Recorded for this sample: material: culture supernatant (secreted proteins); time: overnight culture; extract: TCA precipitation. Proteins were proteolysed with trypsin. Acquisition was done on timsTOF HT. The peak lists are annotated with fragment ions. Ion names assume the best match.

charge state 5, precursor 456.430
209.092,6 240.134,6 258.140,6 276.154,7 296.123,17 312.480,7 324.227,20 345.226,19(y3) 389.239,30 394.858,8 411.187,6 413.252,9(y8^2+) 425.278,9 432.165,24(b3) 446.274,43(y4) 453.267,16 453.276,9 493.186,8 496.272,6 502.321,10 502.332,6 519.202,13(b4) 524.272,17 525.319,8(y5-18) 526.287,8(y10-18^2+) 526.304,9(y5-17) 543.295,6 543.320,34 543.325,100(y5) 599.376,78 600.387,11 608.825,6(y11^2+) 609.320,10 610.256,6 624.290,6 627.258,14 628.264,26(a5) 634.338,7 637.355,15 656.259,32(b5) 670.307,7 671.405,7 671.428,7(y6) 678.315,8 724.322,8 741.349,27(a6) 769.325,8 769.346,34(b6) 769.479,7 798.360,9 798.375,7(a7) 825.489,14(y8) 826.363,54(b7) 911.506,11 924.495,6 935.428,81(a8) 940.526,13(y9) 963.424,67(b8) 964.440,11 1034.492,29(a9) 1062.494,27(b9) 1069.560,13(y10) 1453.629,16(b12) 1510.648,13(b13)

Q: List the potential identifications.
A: RC(cam)DSHLGHVFEDGPKPTGLR
Probability correct: 99%

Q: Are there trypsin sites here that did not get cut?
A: 1: after R1.

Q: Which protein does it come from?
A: peptide-methionine (R)-S-oxide reductase (msrB, A0A3M7LDZ4), residues 113 to 132.

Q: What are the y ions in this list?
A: y3, y4, y5, y6, y8, y9, y10 and y11.

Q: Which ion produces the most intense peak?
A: The peak at m/z 543.325 is the ion y5, which here means the last 5 residues (PTGLR), charge 1+.